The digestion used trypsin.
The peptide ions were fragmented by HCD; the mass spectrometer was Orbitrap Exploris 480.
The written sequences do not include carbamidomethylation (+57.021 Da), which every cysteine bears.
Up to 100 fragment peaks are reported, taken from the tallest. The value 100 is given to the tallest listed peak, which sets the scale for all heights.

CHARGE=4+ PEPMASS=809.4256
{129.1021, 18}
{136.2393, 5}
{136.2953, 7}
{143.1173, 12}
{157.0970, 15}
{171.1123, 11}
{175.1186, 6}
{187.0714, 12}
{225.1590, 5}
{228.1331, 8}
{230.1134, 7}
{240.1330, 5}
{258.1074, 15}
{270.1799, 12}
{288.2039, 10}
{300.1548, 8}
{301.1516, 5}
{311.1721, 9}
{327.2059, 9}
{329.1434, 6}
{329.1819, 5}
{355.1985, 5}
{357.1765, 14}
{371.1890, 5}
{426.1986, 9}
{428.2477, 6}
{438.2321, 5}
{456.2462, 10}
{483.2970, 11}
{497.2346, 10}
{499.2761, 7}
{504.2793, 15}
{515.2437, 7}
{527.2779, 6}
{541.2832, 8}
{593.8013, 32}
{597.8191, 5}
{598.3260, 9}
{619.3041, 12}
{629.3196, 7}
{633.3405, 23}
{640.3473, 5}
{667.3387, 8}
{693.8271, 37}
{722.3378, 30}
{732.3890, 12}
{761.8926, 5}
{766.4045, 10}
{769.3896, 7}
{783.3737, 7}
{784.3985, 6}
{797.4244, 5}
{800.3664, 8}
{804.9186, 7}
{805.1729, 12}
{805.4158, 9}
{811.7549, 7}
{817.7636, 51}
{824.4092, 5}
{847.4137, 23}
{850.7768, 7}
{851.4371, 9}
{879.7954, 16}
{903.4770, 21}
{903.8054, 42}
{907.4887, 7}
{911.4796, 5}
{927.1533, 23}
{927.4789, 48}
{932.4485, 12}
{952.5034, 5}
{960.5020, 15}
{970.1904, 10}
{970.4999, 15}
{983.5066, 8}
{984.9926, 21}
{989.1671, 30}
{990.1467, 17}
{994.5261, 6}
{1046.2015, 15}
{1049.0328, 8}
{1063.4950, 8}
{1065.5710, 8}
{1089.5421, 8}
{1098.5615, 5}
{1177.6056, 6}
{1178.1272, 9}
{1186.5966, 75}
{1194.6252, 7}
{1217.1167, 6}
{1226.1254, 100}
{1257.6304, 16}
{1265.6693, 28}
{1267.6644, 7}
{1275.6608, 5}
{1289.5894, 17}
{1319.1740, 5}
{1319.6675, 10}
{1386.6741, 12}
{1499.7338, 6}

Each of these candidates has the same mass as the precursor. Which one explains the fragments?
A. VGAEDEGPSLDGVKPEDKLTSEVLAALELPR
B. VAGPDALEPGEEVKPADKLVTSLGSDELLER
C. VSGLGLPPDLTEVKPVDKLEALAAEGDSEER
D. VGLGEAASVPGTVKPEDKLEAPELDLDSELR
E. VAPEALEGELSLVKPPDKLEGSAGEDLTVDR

Answer D: VGLGEAASVPGTVKPEDKLEAPELDLDSELR.

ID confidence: high
Interpreted peaks: y1 at 175.1186, y2 at 288.2039, y4 at 504.2793, y5 at 619.3041, y6 at 732.3890, y7 at 847.4137, y8 at 960.5020, y9 at 1089.5421, y10 at 1186.5966, y10++ at 593.8013, y11 at 1257.6304, y11++ at 629.3196, y12 at 1386.6741, y13 at 1499.7338, y17++ at 984.9926, y18++ at 1049.0328, y19++ at 1098.5615, y20+++ at 766.4045, y21++ at 1177.6056, y22++ at 1226.1254, y22+++ at 817.7636, y23++ at 1275.6608, y23+++ at 850.7768, y24++ at 1319.1740, y24+++ at 879.7954, y25+++ at 903.4770, y26+++ at 927.1533, y28+++ at 989.1671, b2 at 157.0970, b3 at 270.1799, b4 at 327.2059, b5 at 456.2462, b6 at 527.2779, b7 at 598.3260, b24++ at 1194.6252, y5-H2O++ at 301.1516, y14-H2O++ at 805.4158, y22-H2O++ at 1217.1167, b5-H2O at 438.2321, b8-H2O at 667.3387, a2 at 129.1021, a5 at 428.2477, precursor-H2O++++ at 804.9186, precursor-NH3++++ at 805.1729, internal GL-CO at 143.1173, internal GL at 171.1123, internal GE at 187.0714, internal GLG at 228.1331, internal AAS at 230.1134, internal GEA at 258.1074, internal LGE at 300.1548, internal GEAA at 329.1434, internal AASV at 329.1819, internal KPE at 355.1985, internal GLGE at 357.1765, y25+++ M+1 at 903.8054, y24++ M+1 at 1319.6675